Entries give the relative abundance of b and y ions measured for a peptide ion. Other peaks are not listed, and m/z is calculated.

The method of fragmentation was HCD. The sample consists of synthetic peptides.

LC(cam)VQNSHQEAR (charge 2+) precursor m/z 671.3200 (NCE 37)
175.1190,24 "y1"
246.1561,47 "y2"
274.1220,100 "b2"
373.1904,10 "b3"
375.1987,16 "y3"
503.2572,25 "y4"
614.7780,9 "y10^2+"
615.2919,16 "b5"
640.3162,25 "y5"
727.3482,41 "y6"
841.3911,91 "y7"
969.4497,83 "y8"
1068.5181,70 "y9"

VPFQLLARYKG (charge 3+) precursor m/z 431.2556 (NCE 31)
197.1284,11 "b2"
204.1343,7 "y2"
262.1530,4 "y4^2+"
297.6715,3 "y5^2+"
354.2136,5 "y6^2+"
367.1976,5 "y3"
410.7556,11 "y7^2+"
472.2554,2 "b4"
474.7849,18 "y8^2+"
523.2987,11 "y4"
548.3191,44 "y9^2+"
594.3358,64 "y5"
596.8455,19 "y10^2+"
707.4199,83 "y6"
820.5040,100 "y7"
948.5625,43 "y8"
1095.6310,17 "y9"

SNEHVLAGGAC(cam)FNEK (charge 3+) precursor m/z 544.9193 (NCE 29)
147.1128,9 "y1"
202.0822,7 "b2"
276.1554,9 "y2"
284.1297,2 "b5^2+"
340.6718,3 "b6^2+"
349.1523,36 "y5^2+"
384.6709,15 "y6^2+"
390.1983,26 "y3"
404.7010,2 "b8^2+"
413.1816,6 "y7^2+"
433.2118,6 "b9^2+"
441.6924,7 "y8^2+"
468.1837,27 "b4"
468.7303,2 "b10^2+"
477.2109,2 "y9^2+"
537.2667,67 "y4"
567.2521,52 "b5"
680.3362,38 "b6"
697.2974,100 "y5"
751.3734,25 "b7"
768.3345,20 "y6"
773.3594,2 "y14^2+"
808.3948,9 "b8"
825.3560,22 "y7"
865.4163,40 "b9"
882.3774,56 "y8"
936.4534,15 "b10"
953.4146,24 "y9"
1066.4987,3 "y10"

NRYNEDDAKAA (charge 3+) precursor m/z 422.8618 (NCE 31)
161.0921,13 "y2"
271.1513,55 "b2"
289.1870,34 "y3"
360.2242,30 "y4"
434.2146,33 "b3"
475.2511,35 "y5"
548.2576,100 "b4"
590.2780,22 "y6"
677.3002,19 "b5"
907.3541,7 "b7"

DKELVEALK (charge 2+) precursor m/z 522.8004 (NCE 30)
147.1128,29 "y1"
244.1292,27 "b2"
260.1969,11 "y2"
331.2340,18 "y3"
373.1718,24 "b3"
460.2766,18 "y4"
465.2870,35 "y8^2+"
486.2558,8 "b4"
559.3450,30 "y5"
585.3243,6 "b5"
672.4291,60 "y6"
714.3668,4 "b6"
785.4039,8 "b7"
801.4716,100 "y7"
898.4880,6 "b8"

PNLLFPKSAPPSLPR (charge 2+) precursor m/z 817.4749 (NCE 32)
175.1190,10 "y1"
212.1030,29 "b2"
272.1717,19 "y2"
325.1870,50 "b3"
369.2189,2 "y7^2+"
385.2558,6 "y3"
438.2711,20 "b4"
476.7823,1 "y9^2+"
525.3087,6 "y10^2+"
569.3406,2 "y5"
585.3395,7 "b5"
598.8430,5 "y11^2+"
666.3933,17 "y6"
711.9270,3 "y13^2+"
737.4304,7 "y7"
768.9485,3 "y14^2+"
824.4625,12 "y8"
952.5574,6 "y9"
968.5564,2 "b9"
1049.6102,100 "y10"
1196.6786,28 "y11"
1309.7627,9 "y12"
1422.8468,1 "y13"